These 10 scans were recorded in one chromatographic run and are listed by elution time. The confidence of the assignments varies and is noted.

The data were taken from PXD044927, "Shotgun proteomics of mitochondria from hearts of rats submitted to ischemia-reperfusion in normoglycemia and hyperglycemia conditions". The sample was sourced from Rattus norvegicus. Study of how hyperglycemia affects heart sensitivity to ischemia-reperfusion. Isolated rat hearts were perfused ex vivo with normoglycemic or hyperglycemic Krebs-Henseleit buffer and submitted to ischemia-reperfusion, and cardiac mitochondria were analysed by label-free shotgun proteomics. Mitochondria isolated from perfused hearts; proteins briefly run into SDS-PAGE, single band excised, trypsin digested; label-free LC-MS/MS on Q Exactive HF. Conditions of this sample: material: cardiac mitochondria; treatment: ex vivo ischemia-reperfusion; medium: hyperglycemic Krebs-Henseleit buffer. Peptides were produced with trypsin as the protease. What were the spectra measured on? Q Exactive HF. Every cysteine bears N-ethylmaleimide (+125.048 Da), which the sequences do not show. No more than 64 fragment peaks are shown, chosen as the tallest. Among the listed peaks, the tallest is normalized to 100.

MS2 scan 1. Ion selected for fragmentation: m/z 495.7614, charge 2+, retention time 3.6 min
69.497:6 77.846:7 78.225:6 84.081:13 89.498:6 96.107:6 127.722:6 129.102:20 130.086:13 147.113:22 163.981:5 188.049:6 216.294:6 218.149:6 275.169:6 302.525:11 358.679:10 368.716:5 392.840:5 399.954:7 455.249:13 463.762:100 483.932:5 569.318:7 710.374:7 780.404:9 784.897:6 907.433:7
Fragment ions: {"147.11": "y(1)+", "218.15": "y(2)+", "275.17": "y(3)+", "569.32": "b(5)+", "358.68": "b(6)++", "129.10": "y(1)-H2O+", "130.09": "y(1)-NH3+", "463.76": "parent-CH4SO++", "84.08": "Imm-K-NH3"}
Match: RVQANM[Oxidation]GAK
Chance of being right: 85%
Mods: oxidation on M6
Backbone bonds with an ion: 4 of 8

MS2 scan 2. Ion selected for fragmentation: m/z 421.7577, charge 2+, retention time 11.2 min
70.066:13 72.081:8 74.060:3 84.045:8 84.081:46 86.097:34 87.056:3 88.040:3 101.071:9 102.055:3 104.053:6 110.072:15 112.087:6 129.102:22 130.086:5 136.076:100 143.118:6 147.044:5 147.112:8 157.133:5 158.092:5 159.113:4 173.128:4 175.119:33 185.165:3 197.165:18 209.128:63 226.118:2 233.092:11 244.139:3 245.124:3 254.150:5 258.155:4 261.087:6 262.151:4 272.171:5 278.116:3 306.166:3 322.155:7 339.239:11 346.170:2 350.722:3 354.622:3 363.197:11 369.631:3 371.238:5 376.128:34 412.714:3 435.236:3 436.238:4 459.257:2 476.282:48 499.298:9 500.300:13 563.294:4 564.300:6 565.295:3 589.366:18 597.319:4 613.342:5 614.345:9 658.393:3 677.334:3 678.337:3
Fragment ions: nothing assigned
Match: unknown

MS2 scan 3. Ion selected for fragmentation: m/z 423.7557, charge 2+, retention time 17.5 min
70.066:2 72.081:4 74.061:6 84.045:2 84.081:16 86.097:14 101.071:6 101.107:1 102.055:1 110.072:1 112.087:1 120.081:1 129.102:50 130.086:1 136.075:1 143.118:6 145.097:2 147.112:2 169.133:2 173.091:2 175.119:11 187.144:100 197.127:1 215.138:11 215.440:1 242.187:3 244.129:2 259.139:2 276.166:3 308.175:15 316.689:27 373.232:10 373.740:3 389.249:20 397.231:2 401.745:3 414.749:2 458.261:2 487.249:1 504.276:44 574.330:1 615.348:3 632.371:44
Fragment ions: {"147.11": "y(1)+", "389.25": "y(3)+", "632.37": "y(6)+", "316.69": "y(6)++", "373.23": "y(7)++", "215.14": "b(2)+", "458.26": "b(5)+", "129.10": "y(1)-H2O+", "130.09": "y(1)-NH3+", "244.13": "y(2)-NH3+", "615.35": "y(6)-NH3+", "308.18": "y(6)-NH3++", "197.13": "b(2)-H2O+", "74.06": "a(1)+", "187.14": "a(2)+", "414.75": "parent-H2O++", "72.08": "Imm-V", "84.08": "Imm-K-NH3", "86.10": "Imm-L/I", "101.11": "Imm-K"}
Match: TIVGSKNK
Chance of being right: 35%
Lower-ranked matches: TLIERSK - 20%
The fragments do not clearly separate these candidates.

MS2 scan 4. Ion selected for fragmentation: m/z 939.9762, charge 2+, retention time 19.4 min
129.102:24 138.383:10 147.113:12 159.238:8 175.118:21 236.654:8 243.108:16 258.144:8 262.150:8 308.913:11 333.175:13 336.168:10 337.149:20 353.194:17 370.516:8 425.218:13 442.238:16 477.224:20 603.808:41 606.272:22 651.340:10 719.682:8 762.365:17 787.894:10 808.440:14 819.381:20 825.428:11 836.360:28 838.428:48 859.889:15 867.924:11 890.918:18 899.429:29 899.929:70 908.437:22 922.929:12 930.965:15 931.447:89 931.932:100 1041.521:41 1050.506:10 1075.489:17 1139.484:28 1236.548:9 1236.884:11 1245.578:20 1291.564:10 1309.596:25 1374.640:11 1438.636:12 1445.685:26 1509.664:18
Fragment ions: nothing assigned
Match: no peptide assigned
Several fragments fit a peptide of similar m/z: QNKAEGLGM[Oxidation]VTEEGSGEK [z=2] - y(1)+ 147.11, b(2)+ 243.11, y(3)+ 333.18, b(4)+ 442.24, y(6)+ 606.27, y(8)+ 836.36, y(11)+ 1139.48, y(13)+ 1309.60, y(14)+ 1438.64, y(15)+ 1509.66

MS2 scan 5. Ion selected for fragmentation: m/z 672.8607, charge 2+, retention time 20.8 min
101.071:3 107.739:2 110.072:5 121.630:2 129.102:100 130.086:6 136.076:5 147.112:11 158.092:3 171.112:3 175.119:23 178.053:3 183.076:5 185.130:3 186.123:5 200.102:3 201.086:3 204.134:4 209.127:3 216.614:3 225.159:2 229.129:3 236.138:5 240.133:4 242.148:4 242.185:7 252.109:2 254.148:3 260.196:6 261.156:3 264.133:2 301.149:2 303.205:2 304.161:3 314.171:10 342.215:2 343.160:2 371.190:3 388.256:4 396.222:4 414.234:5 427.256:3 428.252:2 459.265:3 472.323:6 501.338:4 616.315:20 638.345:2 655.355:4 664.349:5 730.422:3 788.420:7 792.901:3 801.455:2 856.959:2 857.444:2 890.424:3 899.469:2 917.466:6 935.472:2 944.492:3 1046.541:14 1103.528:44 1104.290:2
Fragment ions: {"175.12": "y(1)+", "459.27": "y(4)+", "788.42": "y(7)+", "917.47": "y(8)+", "1103.53": "y(10)+", "616.32": "y(11)++", "242.19": "b(2)+", "428.25": "b(4)+", "158.09": "y(1)-NH3+", "225.16": "b(2)-NH3+", "664.35": "parent-NH3++"}
Match: IKGEELSEANVR
Chance of being right: 85%
Mods: none
Backbone bonds with an ion: 6 of 11

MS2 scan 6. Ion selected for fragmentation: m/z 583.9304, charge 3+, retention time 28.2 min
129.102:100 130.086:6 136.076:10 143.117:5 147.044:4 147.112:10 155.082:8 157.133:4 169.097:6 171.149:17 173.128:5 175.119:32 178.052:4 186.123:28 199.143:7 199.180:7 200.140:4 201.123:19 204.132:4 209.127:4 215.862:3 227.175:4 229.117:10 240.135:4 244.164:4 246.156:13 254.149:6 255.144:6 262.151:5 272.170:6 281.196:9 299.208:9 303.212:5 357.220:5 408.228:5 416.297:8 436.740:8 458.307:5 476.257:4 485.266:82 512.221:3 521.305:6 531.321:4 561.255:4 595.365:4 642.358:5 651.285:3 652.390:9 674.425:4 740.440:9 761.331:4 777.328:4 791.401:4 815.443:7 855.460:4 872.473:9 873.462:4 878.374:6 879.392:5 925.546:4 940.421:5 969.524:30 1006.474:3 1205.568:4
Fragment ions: nothing assigned
Match: no reliable match

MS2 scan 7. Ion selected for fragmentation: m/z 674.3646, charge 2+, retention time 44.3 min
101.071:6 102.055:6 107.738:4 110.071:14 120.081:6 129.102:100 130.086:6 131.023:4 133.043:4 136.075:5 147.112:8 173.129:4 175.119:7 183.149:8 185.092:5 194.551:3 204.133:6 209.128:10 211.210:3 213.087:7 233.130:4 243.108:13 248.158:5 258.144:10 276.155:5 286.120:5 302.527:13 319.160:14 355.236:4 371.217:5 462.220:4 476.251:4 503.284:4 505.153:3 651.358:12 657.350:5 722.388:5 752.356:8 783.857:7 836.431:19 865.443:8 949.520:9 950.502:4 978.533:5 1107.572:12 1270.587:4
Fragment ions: {"175.12": "y(1)+", "651.36": "y(5)+", "722.39": "y(6)+", "836.43": "y(7)+", "949.52": "y(8)+", "286.12": "b(3)+", "102.06": "Imm-E", "110.07": "Imm-H"}
Match: MGPLINAPHLER
Chance of being right: 90%
Mods: none
Backbone bonds with an ion: 6 of 11
Protein match: 4-trimethylaminobutyraldehyde dehydrogenase (Aldh9a1, Q9JLJ3)

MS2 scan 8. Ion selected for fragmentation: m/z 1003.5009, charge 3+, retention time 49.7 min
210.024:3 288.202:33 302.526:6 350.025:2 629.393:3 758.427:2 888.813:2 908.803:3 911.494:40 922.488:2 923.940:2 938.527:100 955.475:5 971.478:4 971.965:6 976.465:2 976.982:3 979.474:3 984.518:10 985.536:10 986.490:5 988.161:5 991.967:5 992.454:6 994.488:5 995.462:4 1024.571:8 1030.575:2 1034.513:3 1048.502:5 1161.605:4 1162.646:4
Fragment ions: nothing assigned
Match: not identified

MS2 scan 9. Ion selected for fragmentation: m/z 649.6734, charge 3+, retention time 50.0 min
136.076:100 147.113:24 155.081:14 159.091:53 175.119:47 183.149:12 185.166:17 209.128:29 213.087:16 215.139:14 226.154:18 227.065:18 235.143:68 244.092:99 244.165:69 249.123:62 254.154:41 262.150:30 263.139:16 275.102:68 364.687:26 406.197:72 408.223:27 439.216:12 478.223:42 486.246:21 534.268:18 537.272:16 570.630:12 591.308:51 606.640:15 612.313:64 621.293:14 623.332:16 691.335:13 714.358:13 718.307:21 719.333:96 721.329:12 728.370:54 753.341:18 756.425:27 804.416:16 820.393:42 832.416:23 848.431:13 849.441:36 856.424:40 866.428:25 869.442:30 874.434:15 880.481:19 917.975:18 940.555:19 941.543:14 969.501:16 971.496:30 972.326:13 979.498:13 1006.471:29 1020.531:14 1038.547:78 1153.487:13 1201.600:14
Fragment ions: nothing assigned
Match: not identified

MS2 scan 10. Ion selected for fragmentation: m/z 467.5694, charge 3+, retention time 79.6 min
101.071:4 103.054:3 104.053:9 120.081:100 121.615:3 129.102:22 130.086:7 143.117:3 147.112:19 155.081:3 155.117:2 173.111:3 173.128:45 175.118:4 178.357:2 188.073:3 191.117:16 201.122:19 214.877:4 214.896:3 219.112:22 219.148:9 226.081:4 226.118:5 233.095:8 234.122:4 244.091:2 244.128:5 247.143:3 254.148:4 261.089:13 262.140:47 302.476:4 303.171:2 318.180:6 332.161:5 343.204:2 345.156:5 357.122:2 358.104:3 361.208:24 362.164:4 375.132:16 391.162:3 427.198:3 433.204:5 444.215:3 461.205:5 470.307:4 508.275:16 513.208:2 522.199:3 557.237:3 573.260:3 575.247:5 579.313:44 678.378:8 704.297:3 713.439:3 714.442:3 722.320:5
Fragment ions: nothing assigned
Match: unassigned